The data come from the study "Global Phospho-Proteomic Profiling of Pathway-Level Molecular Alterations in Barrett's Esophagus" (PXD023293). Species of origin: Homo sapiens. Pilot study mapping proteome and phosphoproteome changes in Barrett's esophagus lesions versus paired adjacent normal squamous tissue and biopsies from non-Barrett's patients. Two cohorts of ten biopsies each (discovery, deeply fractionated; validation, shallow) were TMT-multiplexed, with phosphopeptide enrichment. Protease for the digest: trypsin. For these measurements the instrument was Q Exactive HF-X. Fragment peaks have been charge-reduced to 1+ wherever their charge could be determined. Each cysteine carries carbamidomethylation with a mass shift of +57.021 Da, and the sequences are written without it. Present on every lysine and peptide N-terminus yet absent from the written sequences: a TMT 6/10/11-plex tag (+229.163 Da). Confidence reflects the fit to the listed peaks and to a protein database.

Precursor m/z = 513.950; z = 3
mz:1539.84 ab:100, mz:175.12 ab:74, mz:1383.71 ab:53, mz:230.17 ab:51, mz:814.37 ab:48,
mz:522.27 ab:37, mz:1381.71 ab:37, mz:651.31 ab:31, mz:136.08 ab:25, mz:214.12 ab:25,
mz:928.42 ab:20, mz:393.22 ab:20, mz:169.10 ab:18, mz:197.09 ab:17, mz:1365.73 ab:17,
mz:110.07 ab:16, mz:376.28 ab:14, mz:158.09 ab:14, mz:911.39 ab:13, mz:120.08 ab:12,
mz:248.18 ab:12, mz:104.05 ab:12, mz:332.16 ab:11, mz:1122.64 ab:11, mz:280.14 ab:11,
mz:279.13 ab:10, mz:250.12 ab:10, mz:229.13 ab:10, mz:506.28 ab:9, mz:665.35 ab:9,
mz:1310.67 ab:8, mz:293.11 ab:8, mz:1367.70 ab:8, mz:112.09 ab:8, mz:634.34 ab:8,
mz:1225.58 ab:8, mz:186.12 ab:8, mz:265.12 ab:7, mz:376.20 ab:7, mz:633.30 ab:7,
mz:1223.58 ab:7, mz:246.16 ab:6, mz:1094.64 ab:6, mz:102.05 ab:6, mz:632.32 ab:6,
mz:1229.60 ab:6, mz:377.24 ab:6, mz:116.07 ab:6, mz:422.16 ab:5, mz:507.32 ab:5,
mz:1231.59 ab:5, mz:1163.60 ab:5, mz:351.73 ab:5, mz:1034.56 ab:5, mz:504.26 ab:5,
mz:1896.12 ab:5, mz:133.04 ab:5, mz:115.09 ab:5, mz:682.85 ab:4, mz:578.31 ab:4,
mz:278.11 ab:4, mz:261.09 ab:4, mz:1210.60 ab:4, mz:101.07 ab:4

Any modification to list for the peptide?
None to report.

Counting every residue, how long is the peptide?
Residue count: 8.

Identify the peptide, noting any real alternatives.
FEQMKQDR (confidence 0.98)

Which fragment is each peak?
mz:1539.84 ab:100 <precursor>, mz:175.12 ab:74 <y(1)>, mz:1383.71 ab:53 <?>, mz:230.17 ab:51 <cleaved tag>, mz:814.37 ab:48 <?>,
mz:522.27 ab:37 <?>, mz:1381.71 ab:37 <?>, mz:651.31 ab:31 <?>, mz:136.08 ab:25 <?>, mz:214.12 ab:25 <?>,
mz:928.42 ab:20 <?>, mz:393.22 ab:20 <?>, mz:169.10 ab:18 <?>, mz:197.09 ab:17 <?>, mz:1365.73 ab:17 <b(7)>,
mz:110.07 ab:16 <?>, mz:376.28 ab:14 <?>, mz:158.09 ab:14 <y(1)-NH3>, mz:911.39 ab:13 <?>, mz:120.08 ab:12 <F immonium>,
mz:248.18 ab:12 <?>, mz:104.05 ab:12 <M immonium>, mz:332.16 ab:11 <?>, mz:1122.64 ab:11 <b(5)>, mz:280.14 ab:11 <?>,
mz:279.13 ab:10 <?>, mz:250.12 ab:10 <?>, mz:229.13 ab:10 <?>, mz:506.28 ab:9 <b(2)>, mz:665.35 ab:9 <?>,
mz:1310.67 ab:8 <?>, mz:293.11 ab:8 <?>, mz:1367.70 ab:8 <?>, mz:112.09 ab:8 <R-NH3 immonium>, mz:634.34 ab:8 <b(3)>,
mz:1225.58 ab:8 <?>, mz:186.12 ab:8 <?>, mz:265.12 ab:7 <?>, mz:376.20 ab:7 <?>, mz:633.30 ab:7 <?>,
mz:1223.58 ab:7 <?>, mz:246.16 ab:6 <?>, mz:1094.64 ab:6 <a(5)>, mz:102.05 ab:6 <E immonium>, mz:632.32 ab:6 <?>,
mz:1229.60 ab:6 <?>, mz:377.24 ab:6 <b(1)>, mz:116.07 ab:6 <?>, mz:422.16 ab:5 <?>, mz:507.32 ab:5 <?>,
mz:1231.59 ab:5 <?>, mz:1163.60 ab:5 <y(7)>, mz:351.73 ab:5 <?>, mz:1034.56 ab:5 <y(6)>, mz:504.26 ab:5 <?>,
mz:1896.12 ab:5 <?>, mz:133.04 ab:5 <?>, mz:115.09 ab:5 <?>, mz:682.85 ab:4 <?>, mz:578.31 ab:4 <?>,
mz:278.11 ab:4 <?>, mz:261.09 ab:4 <?>, mz:1210.60 ab:4 <?>, mz:101.07 ab:4 <Q immonium>

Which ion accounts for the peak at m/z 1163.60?
The identity of the m/z 1163.60 peak is y(7): the last 7 residues (EQMKQDR), charge 1+.

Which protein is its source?
Polyadenylate-binding protein 1 (PABPC1, P11940), residues 280 to 287 (not unique: other genes encoding it, 2).

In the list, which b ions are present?
b1, b2, b3, b5 and b7.

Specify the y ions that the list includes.
y1, y6 and y7.